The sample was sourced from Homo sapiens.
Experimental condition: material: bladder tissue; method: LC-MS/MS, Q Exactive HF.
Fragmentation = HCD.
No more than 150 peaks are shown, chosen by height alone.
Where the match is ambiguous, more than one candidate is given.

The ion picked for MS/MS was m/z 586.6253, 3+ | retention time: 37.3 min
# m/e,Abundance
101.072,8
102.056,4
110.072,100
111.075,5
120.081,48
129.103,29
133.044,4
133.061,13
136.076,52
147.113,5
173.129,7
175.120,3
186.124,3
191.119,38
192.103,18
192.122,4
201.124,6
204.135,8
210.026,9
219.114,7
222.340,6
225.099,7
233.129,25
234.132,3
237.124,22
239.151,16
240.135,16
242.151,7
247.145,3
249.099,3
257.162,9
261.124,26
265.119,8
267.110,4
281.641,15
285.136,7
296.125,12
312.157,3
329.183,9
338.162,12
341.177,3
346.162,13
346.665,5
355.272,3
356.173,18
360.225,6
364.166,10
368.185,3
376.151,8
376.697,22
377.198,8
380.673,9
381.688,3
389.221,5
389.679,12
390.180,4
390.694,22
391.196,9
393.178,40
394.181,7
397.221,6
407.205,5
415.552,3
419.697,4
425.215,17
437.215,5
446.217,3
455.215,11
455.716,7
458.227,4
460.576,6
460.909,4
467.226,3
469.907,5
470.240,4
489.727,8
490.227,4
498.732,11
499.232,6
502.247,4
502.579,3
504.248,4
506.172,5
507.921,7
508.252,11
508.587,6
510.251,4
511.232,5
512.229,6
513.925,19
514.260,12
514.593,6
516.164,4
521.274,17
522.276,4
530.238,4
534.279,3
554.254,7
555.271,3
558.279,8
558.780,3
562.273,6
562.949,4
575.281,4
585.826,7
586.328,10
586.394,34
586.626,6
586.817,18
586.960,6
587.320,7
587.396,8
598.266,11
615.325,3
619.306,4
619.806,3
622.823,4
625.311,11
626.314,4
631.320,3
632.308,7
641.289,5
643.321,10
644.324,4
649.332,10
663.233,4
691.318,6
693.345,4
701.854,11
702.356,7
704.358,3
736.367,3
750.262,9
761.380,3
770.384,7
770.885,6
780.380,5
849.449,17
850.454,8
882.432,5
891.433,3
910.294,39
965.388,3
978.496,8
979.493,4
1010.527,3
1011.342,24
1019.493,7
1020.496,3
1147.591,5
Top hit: AFHSSLHESIQKPYN (almost certain, 99%)
Modifications: none
Formula: C79H116N22O24
Mass error: +0.4 ppm
Cleavages seen: 13 of 14
Source protein: Plasma membrane calcium-transporting ATPase 4 (ATP2B4, P23634)
Neutral mass: 1756.854 Da
Peak annotations:
| m/z | ion |
|---|---|
| 101.072 | imm Q |
| 102.056 | imm E |
| 110.072 | imm H |
| 111.075 | imm H iso1 |
| 120.081 | imm F |
| 133.061 | y1 |
| 136.076 | imm Y |
| 173.129 | int(SL-CO) |
| 191.119 | a2 |
| 192.122 | a2 iso1 |
| 201.124 | int(SL) |
| 219.114 | b2 |
| 225.099 | int(HS) |
| 233.129 | int(PY-CO) |
| 234.132 | int(PY-CO) iso1 |
| 242.151 | int(IQ) |
| 249.099 | int(HE-H2O) |
| 257.162 | int(QK) |
| 261.124 | int(PY) |
| 267.110 | int(HE) |
| 285.136 | int(FH) |
| 296.125 | y2 |
| 329.183 | int(SIQ) |
| 338.162 | b3-H2O |
| 356.173 | b3 |
| 376.151 | y3-NH3 |
| 381.688 | b7-H2O++ |
| 389.221 | int(KPY) |
| 390.694 | b7++ |
| 391.196 | b7++ iso1 |
| 393.178 | y3 |
| 394.181 | y3 iso1 |
| 425.215 | int(HSSL) |
| 455.215 | b8++ |
| 455.716 | b8++ iso1 |
| 458.227 | int(ESIQ) |
| 467.226 | int(SLHE) |
| 489.727 | b9-H2O++ |
| 490.227 | b9-H2O++ iso1 |
| 498.732 | b9++ |
| 499.232 | b9++ iso1 |
| 504.248 | y4-NH3 |
| 512.229 | b5-H2O |
| 513.925 | y13+++ |
| 514.260 | y13+++ iso1 |
| 514.593 | y13+++ iso2 |
| 521.274 | y4 |
| 522.276 | y4 iso1 |
| 530.238 | b5 |
| 555.271 | b10++ |
| 558.279 | y9++ |
| 558.780 | y9++ iso1 |
| 562.949 | y14+++ |
| 586.626 | parent+++ |
| 586.960 | parent+++ iso1 |
| 615.325 | a6 |
| 619.306 | b11++ |
| 619.806 | b11++ iso1 |
| 625.311 | b6-H2O |
| 626.314 | b6-H2O iso1 |
| 632.308 | y5-NH3 |
| 643.321 | b6 |
| 644.324 | b6 iso1 |
| 649.332 | y5 |
| 693.345 | y12-NH3++ |
| 701.854 | y12++ |
| 702.356 | y12++ iso1 |
| 761.380 | y13-H2O++ |
| 770.384 | y13++ |
| 770.885 | y13++ iso1 |
| 780.380 | b7 |
| 849.449 | y7 |
| 850.454 | y7 iso1 |
| 978.496 | y8 |
| 979.493 | y8 iso1 |